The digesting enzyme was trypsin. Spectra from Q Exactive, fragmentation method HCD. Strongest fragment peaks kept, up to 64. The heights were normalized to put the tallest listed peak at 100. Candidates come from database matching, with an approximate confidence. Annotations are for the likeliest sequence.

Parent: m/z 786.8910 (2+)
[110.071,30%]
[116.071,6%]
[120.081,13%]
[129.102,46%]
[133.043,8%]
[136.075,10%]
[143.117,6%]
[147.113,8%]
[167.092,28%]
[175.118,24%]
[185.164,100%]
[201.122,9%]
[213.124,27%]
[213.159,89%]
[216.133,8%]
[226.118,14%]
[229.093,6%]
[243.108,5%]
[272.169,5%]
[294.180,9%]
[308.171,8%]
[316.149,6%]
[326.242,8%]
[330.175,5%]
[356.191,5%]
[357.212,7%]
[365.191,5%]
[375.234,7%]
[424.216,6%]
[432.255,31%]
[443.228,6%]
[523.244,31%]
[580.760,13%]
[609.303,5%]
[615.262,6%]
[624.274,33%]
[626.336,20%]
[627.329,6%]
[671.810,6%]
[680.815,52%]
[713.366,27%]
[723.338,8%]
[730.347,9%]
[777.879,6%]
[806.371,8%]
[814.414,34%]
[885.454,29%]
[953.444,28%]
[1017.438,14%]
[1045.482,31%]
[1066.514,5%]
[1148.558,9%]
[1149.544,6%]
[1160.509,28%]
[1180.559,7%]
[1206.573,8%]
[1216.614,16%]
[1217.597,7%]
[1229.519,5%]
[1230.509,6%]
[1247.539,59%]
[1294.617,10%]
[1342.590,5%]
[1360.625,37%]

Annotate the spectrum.
175.118	y1 +R
375.234	y3 +SL
432.255	y4 +G
626.336	y5 +H[+57.0215]
713.366	y6 +S
814.414	y7 +T
885.454	y8 +A
443.228	y8 2+
1045.482	y9 +C[+57.0215]
523.244	y9 2+
1160.509	y10 +D
580.760	y10 2+
1247.539	y11 +S
624.274	y11 2+
1360.625	y12 +L
680.815	y12 2+
730.347	y13 2+ +V
213.159	b2 +LV
326.242	b3 +L
609.303	y5-NH3
1229.519	y11-H2O
1230.509	y11-NH3
671.810	y12-H2O 2+
185.164	a2
777.879	p-H2O 2+
201.122	LS internal
316.149	LSD internal
110.071	immonium H
133.043	immonium C(cam)

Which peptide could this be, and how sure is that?
LVLSDC[+57.0215]ATSH[+57.0215]GSLR
Certainty: 0.90